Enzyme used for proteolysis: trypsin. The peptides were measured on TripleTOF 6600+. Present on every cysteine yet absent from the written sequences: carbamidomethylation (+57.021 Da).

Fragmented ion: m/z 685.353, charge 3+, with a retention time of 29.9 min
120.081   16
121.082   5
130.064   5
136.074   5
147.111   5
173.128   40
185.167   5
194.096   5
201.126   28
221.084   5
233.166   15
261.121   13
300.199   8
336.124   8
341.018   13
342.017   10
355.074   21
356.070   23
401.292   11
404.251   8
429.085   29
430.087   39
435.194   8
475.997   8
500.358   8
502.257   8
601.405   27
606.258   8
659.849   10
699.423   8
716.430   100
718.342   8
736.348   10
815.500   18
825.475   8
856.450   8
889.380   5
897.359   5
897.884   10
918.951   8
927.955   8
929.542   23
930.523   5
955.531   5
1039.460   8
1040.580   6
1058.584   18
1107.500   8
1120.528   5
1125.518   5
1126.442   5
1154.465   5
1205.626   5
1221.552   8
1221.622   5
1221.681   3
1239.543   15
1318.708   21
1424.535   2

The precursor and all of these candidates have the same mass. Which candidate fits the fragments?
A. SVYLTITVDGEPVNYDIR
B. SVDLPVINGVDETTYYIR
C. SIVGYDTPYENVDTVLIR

Option C, SIVGYDTPYENVDTVLIR. Matched b and y ions per candidate: 0 for A, 0 for B and 13 for C.

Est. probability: 99%
Fragment matches: 136.074: imm. Y, 173.128: a2, 201.126: b2, 401.292: y3, 500.358: y4, 502.257: b5-H2O, 601.405: y5, 659.849: y11++, 716.430: y6, 718.342: b7-H2O, 736.348: b7, 815.500: y7, 918.951: y16-NH3++, 929.542: y8, 1040.580: y9-H2O, 1058.584: y9, 1107.500: b10-H2O, 1125.518: b10, 1221.552: b11-H2O, 1239.543: b11, 1318.708: y11